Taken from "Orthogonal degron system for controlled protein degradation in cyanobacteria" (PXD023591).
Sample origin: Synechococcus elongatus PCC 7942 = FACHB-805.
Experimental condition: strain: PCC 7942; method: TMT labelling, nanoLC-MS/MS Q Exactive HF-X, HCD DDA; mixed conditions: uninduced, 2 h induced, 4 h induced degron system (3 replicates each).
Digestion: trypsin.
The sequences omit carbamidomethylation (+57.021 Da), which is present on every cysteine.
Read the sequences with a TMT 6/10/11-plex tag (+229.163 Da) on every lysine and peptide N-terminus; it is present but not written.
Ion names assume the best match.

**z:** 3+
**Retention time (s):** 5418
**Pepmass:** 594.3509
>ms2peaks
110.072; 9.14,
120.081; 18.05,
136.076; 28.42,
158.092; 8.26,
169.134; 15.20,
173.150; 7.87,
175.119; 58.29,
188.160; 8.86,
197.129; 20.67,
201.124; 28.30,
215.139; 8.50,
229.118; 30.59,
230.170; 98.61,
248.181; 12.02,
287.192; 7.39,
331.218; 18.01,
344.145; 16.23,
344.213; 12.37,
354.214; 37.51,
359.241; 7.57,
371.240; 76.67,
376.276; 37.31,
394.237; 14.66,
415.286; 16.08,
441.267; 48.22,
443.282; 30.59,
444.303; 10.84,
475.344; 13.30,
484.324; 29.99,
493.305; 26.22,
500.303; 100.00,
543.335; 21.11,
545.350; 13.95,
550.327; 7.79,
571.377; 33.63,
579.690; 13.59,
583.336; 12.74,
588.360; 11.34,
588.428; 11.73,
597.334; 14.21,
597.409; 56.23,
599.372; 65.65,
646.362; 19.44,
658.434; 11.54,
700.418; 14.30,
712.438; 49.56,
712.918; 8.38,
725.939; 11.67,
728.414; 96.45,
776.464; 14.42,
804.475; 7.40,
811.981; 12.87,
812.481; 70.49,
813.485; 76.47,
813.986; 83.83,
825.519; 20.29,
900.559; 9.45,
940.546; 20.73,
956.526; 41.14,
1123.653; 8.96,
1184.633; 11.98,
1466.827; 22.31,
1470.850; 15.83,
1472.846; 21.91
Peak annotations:
ion	m/z
y1 +R	175.119
y3 +PV	371.240
y4 +I	484.324
y5 +L	597.409
y6 +D	712.438
y7 +L	825.519
y8 +D	940.546
b1 +G	287.192
b2 +G	344.213
b3 +V	443.282
b4 +G	500.303
b5 +V	599.372
b6 +E	728.414
b8 +LD	956.526
b10 +LD	1184.633
y1-NH3	158.092
y3-NH3	354.214
a3	415.286
a5	571.377
a6	700.418
int PV-CO	169.134
int PV	197.129
int VE-CO	201.124
int VE	229.118
int DLD	344.145
intact tag	230.170
Shortlist:
- GGVGVELDLDLIPVR: 0.99
Modified residues: only the fixed ones
Formula: C77[13C]4H138N19[15N]O24
Calculated mass: 1780.0297 Da
Error: +0.6 ppm
Intensity explained: 56%
Bond coverage: 13 of 14
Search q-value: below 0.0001
Organism: Synechococcus elongatus
Precursor neutral mass: 1780.031 Da
Order not shown by the fragments: P13-V14